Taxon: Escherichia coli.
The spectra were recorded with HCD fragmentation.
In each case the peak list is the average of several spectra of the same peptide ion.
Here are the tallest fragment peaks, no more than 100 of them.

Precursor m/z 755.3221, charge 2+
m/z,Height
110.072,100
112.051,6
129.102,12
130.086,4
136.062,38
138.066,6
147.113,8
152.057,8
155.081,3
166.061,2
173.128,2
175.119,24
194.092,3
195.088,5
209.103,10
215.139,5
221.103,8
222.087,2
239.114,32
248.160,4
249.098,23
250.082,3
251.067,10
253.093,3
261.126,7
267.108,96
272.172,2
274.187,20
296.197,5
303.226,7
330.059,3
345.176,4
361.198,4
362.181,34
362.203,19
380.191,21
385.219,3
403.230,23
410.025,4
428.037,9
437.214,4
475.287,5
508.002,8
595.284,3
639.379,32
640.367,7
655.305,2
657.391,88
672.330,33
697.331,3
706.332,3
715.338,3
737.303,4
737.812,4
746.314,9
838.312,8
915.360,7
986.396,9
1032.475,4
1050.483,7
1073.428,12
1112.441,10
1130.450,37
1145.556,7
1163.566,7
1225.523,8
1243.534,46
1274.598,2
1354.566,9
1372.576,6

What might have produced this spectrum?
* HEIGSAY[+79.9663]PGDEVR	confident, 99%

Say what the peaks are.
imm(H) (110.072) | b2 (267.108) | y11 (1243.534) | y10 (1130.450) | b3-H2O (362.181) | y6 (672.330) | a2 (239.114) | y1 (175.119) | b2-H2O (249.098) | y3 (403.230) | b3 (380.191) | y2 (274.187) | y9 (1073.428) | y10-H2O (1112.441) | y12-H2O (1354.566) | prec-H2O++ (746.314) | y8 (986.396) | b7 (838.312) | y11-H2O (1225.523) | y7 (915.360) | y12 (1372.576) | b4 (437.214) | int(PG) (155.081) | prec-H3PO4++ (706.332) | y3-H2O (385.219) | b6 (595.284) | y6-NH3 (655.305)

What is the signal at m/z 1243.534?
Peak m/z 1243.534 -> y11: the last 11 residues (IGSAYPGDEVR), charge 1+.

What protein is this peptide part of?
Cell shape-determining protein MreB (mreB, P0A9X4), residues 220 to 232.

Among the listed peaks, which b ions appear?
b2, b3, b4, b6 and b7.